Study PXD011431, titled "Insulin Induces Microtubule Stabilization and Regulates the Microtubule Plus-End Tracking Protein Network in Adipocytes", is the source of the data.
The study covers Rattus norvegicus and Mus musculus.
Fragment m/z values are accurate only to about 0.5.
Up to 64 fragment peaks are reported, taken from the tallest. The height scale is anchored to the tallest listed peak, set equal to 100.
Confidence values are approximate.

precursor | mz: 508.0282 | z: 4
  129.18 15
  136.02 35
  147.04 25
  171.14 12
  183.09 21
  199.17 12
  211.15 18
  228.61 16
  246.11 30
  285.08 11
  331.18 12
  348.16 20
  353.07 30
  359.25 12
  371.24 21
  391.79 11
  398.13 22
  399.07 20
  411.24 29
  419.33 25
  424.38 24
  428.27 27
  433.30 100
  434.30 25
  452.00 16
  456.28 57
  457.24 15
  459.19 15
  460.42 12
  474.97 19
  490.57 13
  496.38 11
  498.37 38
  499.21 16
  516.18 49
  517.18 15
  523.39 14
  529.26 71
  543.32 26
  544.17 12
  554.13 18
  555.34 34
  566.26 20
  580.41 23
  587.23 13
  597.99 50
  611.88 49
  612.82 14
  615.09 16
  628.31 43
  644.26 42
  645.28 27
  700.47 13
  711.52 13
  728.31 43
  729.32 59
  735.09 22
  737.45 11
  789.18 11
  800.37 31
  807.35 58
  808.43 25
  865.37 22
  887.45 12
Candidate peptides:
1) RSSQGVLHM(ox)PLYTSPIVK | 99%
Modified residues: oxidation on M9 | Formula: C90H149N25O26S | Calculated monoisotopic mass: 2028.0826 Da | Share of listed intensity explained: 46% | Neutral mass: 2028.084 Da | Stretches of unproven order: R1-S3, V6-L7, M9-P10
Interpreted peaks:
  129.18 15 "unknown"
  136.02 35 "imm. Y"
  147.04 25 "y1+"
  171.14 12 "unknown"
  183.09 21 "unknown"
  199.17 12 "unknown"
  211.15 18 "unknown"
  228.61 16 "y4++"
  246.11 30 "y2+"
  285.08 11 "unknown"
  331.18 12 "b3+"
  348.16 20 "unknown"
  353.07 30 "unknown"
  359.25 12 "y3+"
  371.24 21 "unknown"
  391.79 11 "unknown"
  398.13 22 "unknown"
  399.07 20 "unknown"
  411.24 29 "unknown"
  419.33 25 "unknown"
  424.38 24 "unknown"
  428.27 27 "unknown"
  433.30 100 "b8++"
  434.30 25 "unknown"
  452.00 16 "unknown"
  456.28 57 "y4+"
  457.24 15 "y4+ iso1"
  459.19 15 "b4+"
  460.42 12 "unknown"
  474.97 19 "unknown"
  490.57 13 "unknown"
  496.38 11 "unknown"
  498.37 38 "unknown"
  499.21 16 "unknown"
  516.18 49 "b5+"
  517.18 15 "b5+ iso1"
  523.39 14 "unknown"
  529.26 71 "unknown"
  543.32 26 "y5+"
  544.17 12 "y5+ iso1"
  554.13 18 "unknown"
  555.34 34 "b10++"
  566.26 20 "unknown"
  580.41 23 "unknown"
  587.23 13 "a6+"
  597.99 50 "unknown"
  611.88 49 "b11++"
  612.82 14 "unknown"
  615.09 16 "unknown"
  628.31 43 "b17+++"
  644.26 42 "y6+"
  645.28 27 "unknown"
  700.47 13 "unknown"
  711.52 13 "unknown"
  728.31 43 "b7+"
  729.32 59 "unknown"
  735.09 22 "unknown"
  737.45 11 "unknown"
  789.18 11 "unknown"
  800.37 31 "unknown"
  807.35 58 "y7+"
  808.43 25 "y7+ iso1"
  865.37 22 "b8+"
  887.45 12 "unknown"